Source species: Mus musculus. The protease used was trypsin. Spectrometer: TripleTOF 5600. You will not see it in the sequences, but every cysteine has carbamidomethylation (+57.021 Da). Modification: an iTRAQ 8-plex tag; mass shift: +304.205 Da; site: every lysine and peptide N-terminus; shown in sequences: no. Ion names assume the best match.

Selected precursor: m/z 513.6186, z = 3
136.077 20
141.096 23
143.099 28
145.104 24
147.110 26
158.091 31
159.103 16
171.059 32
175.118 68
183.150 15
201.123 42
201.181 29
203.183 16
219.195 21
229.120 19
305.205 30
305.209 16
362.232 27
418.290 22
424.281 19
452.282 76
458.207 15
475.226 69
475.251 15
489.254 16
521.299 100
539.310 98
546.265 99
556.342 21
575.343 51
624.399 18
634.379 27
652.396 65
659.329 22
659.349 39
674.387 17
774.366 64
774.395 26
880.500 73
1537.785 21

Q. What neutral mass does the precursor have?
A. In daltons, 1537.834, from (m/z − 1.00728) × 3.

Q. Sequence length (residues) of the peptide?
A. It has 11 residues.

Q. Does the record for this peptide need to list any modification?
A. No, none.

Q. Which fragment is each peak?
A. {"521.299": "b2-H2O", "546.265": "y5", "539.310": "b2", "452.282": "b1", "880.500": "b5", "475.226": "y4", "175.118": "y1", "652.396": "b3", "774.366": "y7", "201.123": "internal-SL", "659.349": "y6", "158.091": "y1-NH3", "634.379": "b3-H2O", "229.120": "internal-ID", "424.281": "a1", "624.399": "a3", "458.207": "y4-NH3"}

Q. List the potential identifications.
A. FSLIDLAGNER, confident, 99%

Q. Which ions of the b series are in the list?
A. b1, b2, b3 and b5.

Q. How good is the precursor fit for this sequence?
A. A theoretical m/z of 513.6208 puts the error at -4.4 ppm.